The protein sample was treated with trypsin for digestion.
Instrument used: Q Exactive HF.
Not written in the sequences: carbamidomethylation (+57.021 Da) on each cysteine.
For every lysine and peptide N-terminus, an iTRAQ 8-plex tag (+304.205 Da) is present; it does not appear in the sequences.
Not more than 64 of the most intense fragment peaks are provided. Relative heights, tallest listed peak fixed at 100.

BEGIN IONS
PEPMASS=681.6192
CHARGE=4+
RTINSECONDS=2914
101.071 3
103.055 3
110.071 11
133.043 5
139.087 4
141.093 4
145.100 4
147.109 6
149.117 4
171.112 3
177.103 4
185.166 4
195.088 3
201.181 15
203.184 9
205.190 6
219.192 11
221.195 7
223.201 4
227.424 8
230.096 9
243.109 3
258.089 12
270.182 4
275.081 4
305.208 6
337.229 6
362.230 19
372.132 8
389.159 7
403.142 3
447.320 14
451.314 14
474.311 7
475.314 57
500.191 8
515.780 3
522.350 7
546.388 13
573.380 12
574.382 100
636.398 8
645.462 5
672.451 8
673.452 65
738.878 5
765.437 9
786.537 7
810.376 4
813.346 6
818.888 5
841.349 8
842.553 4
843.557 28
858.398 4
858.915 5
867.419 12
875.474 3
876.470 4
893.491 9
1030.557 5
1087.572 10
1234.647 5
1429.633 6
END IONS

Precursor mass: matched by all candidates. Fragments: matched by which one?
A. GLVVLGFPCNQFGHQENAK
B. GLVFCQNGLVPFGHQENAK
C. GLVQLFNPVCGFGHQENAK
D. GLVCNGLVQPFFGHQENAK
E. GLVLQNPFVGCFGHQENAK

Option A. Matched b and y fragment ions: 18 for A, 12 for B, 12 for C, 12 for D and 12 for E.

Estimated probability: 99%
Explained peaks: y1 = 451.314; y2 = 522.350; y3 = 636.398; y4 = 765.437; y5 = 893.491; y6 = 1030.557; y6^2+ = 515.780; y7 = 1087.572; y8 = 1234.647; y10^2+ = 738.878; y11^2+ = 818.888; y12^2+ = 867.419; b1 = 362.230; b2 = 475.314; b3 = 574.382; b4 = 673.452; b5 = 786.537; b6 = 843.557; y5-H2O = 875.474; y5-NH3 = 876.470; y11-NH3^2+ = 810.376; y12-H2O^2+ = 858.398; y12-NH3^2+ = 858.915; a2 = 447.320; a3 = 546.388; int LG = 171.112; int GH = 195.088; int PC-CO = 230.096; int NQ = 243.109; int PC = 258.089; int VLG = 270.182; int CN = 275.081; int PCN = 372.132; int PCNQ = 500.191; immonium Q = 101.071; immonium H = 110.071; immonium C(cam) = 133.043